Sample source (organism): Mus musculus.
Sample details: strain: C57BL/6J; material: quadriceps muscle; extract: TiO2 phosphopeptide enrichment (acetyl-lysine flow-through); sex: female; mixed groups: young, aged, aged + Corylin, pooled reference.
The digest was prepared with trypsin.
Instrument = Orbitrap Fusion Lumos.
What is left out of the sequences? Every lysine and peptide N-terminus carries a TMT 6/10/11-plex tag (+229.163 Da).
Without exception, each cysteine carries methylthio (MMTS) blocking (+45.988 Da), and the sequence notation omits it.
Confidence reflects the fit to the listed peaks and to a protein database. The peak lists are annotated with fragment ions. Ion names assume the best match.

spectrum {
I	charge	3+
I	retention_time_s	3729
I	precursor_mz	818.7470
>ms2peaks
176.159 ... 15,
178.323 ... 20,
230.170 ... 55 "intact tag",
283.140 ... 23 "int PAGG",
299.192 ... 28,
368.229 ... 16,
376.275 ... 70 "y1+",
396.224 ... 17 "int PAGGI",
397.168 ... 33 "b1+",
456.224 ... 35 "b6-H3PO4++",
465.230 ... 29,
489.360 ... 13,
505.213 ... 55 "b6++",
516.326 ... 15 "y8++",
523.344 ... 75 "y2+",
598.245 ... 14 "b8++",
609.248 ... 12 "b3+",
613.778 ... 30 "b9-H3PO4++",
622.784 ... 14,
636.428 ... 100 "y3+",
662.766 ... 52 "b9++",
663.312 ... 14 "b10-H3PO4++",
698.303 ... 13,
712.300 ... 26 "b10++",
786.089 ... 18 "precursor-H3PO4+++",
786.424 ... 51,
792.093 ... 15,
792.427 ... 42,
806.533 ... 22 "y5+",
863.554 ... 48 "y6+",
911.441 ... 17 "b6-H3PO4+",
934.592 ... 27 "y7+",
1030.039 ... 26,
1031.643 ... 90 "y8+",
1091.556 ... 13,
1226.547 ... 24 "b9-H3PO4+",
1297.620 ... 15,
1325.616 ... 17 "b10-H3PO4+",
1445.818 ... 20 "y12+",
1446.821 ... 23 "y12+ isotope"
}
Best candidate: S[Phospho]PDREDGEEVPAGGILFK
Conf.: firm
Lower-ranked matches: none in contention
Modified residues: phosphorylation on S1
Calculated mass: 2453.2245 Da
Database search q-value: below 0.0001
Source protein: Synemin (Synm, Q70IV5)
Organism: Mus musculus
Order not fixed by the main ion series: P2-D3, R4-D6, G7-E8, G14-I15